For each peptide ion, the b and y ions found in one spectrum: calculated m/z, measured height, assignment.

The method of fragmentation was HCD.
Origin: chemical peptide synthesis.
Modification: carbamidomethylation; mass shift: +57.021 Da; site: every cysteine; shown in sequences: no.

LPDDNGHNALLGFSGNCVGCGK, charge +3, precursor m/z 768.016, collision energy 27
#1 1255.556 18 <y12>
#2 1217.591 9 <b12>
#3 1142.472 47 <y11>
#4 1094.979 9 <y21^2+>
#5 1085.450 17 <y10>
#6 1047.485 22 <b10>
#7 938.382 42 <y9>
#8 934.401 21 <b9>
#9 851.350 29 <y8>
#10 794.328 9 <y7>
#11 749.321 6 <b7>
#12 680.285 12 <y6>
#13 609.299 12 <b12^2+>
#14 555.241 9 <b5>
#15 524.246 42 <b10^2+>
#16 520.255 12 <y5>
#17 467.704 100 <b9^2+>
#18 432.186 27 <b8^2+>
#19 421.186 28 <y4>
#20 375.164 8 <b7^2+>
#21 364.165 8 <y3>
#22 326.171 5 <b3>
#23 211.144 9 <b2>
#24 204.134 8 <y2>
#25 147.113 23 <y1>

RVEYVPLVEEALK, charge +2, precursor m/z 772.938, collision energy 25
#1 1398.763 60 <b12>
#2 1388.767 6 <y12>
#3 1289.699 2 <y11>
#4 1285.679 71 <b11>
#5 1214.642 37 <b10>
#6 1160.656 15 <y10>
#7 1085.599 35 <b9>
#8 997.593 4 <y9>
#9 956.556 57 <b8>
#10 898.524 40 <y8>
#11 857.488 36 <b7>
#12 744.404 5 <b6>
#13 699.885 8 <b12^2+>
#14 688.388 9 <y6>
#15 647.351 92 <b5>
#16 643.343 72 <b11^2+>
#17 607.824 100 <b10^2+>
#18 589.319 28 <y5>
#19 548.283 10 <b4>
#20 543.303 58 <b9^2+>
#21 478.782 41 <b8^2+>
#22 460.277 44 <y4>
#23 429.248 9 <b7^2+>
#24 385.219 21 <b3>
#25 372.706 6 <b6^2+>
#26 331.234 54 <y3>
#27 260.197 60 <y2>
#28 256.177 5 <b2>
#29 147.113 74 <y1>

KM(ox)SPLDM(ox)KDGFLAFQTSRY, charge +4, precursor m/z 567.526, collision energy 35
#1 872.426 11 <y7>
#2 835.369 4 <b7>
#3 801.389 25 <y6>
#4 733.855 14 <b13^2+>
#5 698.336 12 <b12^2+>
#6 688.333 14 <b6>
#7 654.321 61 <y5>
#8 641.794 20 <b11^2+>
#9 573.307 13 <b5>
#10 539.749 5 <b9^2+>
#11 527.257 22 <y13^3+>
#12 526.262 86 <y4>
#13 460.222 4 <b4>
#14 425.214 25 <y3>
#15 401.198 6 <y6^2+>
#16 363.170 9 <b3>
#17 338.182 8 <y2>
#18 327.664 4 <y5^2+>
#19 276.138 24 <b2>
#20 182.081 100 <y1>

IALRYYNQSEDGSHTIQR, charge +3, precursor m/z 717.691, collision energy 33
#1 1353.643 25 <b11>
#2 1238.616 16 <b10>
#3 1129.523 43 <y10>
#4 1042.491 49 <y9>
#5 1022.542 25 <b8>
#6 1019.490 41 <y17^2+>
#7 983.972 28 <y16^2+>
#8 913.449 83 <y8>
#9 894.483 83 <b7>
#10 868.405 16 <b15^2+>
#11 817.882 8 <b14^2+>
#12 798.422 86 <y7>
#13 780.440 51 <b6>
#14 741.400 25 <y6>
#15 686.316 14 <y12^2+>
#16 677.325 8 <b11^2+>
#17 654.368 54 <y5>
#18 629.295 6 <y11^2+>
#19 617.377 6 <b5>
#20 565.265 26 <y10^2+>
#21 555.291 7 <b9^2+>
#22 517.309 100 <y4>
#23 511.775 17 <b8^2+>
#24 457.228 43 <y8^2+>
#25 454.314 18 <b4>
#26 447.745 8 <b7^2+>
#27 416.262 39 <y3>
#28 399.714 87 <y7^2+>
#29 371.204 18 <y6^2+>
#30 327.688 54 <y5^2+>
#31 303.178 29 <y2>
#32 185.128 33 <b2>
#33 175.119 54 <y1>

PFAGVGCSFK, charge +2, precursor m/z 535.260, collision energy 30
#1 972.461 51 <y9>
#2 825.392 100 <y8>
#3 754.355 42 <y7>
#4 697.334 8 <y6>
#5 598.265 27 <y5>
#6 541.244 3 <y4>
#7 472.255 6 <b5>
#8 381.213 6 <y3>
#9 373.187 8 <b4>
#10 316.166 16 <b3>
#11 294.181 5 <y2>
#12 245.128 47 <b2>
#13 147.113 21 <y1>